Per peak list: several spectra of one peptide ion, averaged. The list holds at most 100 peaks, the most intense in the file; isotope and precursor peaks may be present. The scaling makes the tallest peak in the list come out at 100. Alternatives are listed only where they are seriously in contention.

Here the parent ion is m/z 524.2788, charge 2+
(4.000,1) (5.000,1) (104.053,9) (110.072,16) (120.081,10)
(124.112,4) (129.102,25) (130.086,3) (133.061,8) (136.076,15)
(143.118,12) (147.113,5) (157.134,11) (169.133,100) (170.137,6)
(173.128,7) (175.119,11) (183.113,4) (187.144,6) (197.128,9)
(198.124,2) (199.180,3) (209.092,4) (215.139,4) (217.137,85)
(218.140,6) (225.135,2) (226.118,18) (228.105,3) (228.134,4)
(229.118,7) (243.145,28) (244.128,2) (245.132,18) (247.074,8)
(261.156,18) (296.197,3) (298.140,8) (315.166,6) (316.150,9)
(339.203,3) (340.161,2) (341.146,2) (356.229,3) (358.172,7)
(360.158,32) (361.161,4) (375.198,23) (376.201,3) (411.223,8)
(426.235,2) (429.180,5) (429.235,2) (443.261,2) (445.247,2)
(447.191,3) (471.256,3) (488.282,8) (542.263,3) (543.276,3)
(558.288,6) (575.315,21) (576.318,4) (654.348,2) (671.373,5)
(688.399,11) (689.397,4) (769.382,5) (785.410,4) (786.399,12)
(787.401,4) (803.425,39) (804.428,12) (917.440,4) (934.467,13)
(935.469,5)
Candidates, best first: {"LMDLSINKN": "very high"}
Elemental formula: C44H78N12O15S
Theoretical neutral mass: 1046.5430 Da
Intensity explained: 59%
Order not fixed by the main ion series: none
Identified fragments: 133.061 y1+ | 261.156 y2+ | 375.198 y3+ | 488.282 y4+ | 575.315 y5+ | 688.399 y6+ | 803.425 y7+ | 934.467 y8+ | 245.132 b2+ | 360.158 b3+ | 243.145 y2-H2O+ | 244.128 y2-NH3+ | 358.172 y3-NH3+ | 471.256 y4-NH3+ | 558.288 y5-NH3+ | 671.373 y6-NH3+ | 785.410 y7-H2O+ | 786.399 y7-NH3+ | 917.440 y8-NH3+ | 542.263 b5-H2O+ | 217.137 a2+ | 228.134 internal IN | 229.118 internal DL | 247.074 internal MD | 298.140 internal DLS-H2O | 315.166 internal SIN | 316.150 internal DLS | 356.229 internal INK | 429.235 internal DLSI | 443.261 internal SINK | 447.191 internal MDLS | 104.053 M immonium | 218.140 a2+ isotope | 361.161 b3+ isotope | 376.201 y3+ isotope | 576.318 y5+ isotope | 689.397 y6+ isotope | 787.401 y7-NH3+ isotope | 804.428 y7+ isotope | 935.469 y8+ isotope

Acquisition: Organism(s): Escherichia coli. Fragmentation = HCD.